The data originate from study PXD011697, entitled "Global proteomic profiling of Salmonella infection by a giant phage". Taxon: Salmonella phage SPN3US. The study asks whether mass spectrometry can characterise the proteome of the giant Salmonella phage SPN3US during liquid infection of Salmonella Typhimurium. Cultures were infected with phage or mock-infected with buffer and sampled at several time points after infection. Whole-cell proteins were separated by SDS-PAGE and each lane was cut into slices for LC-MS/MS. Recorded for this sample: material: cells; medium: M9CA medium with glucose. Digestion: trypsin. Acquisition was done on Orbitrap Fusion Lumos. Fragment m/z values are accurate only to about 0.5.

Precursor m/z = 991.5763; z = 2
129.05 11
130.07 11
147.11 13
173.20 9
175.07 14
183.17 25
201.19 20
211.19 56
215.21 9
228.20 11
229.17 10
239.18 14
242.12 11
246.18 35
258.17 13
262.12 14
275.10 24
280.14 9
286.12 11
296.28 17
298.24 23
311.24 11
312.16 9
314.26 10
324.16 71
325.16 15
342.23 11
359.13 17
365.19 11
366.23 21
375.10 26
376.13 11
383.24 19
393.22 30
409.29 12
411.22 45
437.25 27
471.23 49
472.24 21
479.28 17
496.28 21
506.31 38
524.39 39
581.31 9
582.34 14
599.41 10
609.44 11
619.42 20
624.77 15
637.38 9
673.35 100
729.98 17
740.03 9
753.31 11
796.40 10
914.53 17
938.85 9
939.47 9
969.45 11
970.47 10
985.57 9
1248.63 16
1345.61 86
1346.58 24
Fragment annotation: a2 (173.20) | y1 (175.07) | b2-H2O (183.17) | b2 (201.19) | b3-H2O (280.14) | b3 (298.24) | a4 (383.24) | b4-H2O (393.22) | b4 (411.22) | b5-H2O (506.31) | b5 (524.39) | a6 (609.44) | b6-H2O (619.42) | b6 (637.38) | y11²⁺ (673.35) | y12²⁺ (729.98) | y10 (1248.63) | y11 (1345.61) | y11 isotope (1346.58)
Leading candidate: SLPLILPPLQEQHEIVR
How sure: 90%
Chemical formula: C91H152N24O25 | Share of listed intensity explained: 42% | Bonds covered: 7 of 16 | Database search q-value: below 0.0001 | Residues whose order the peaks leave open: S1-L2, P8-V16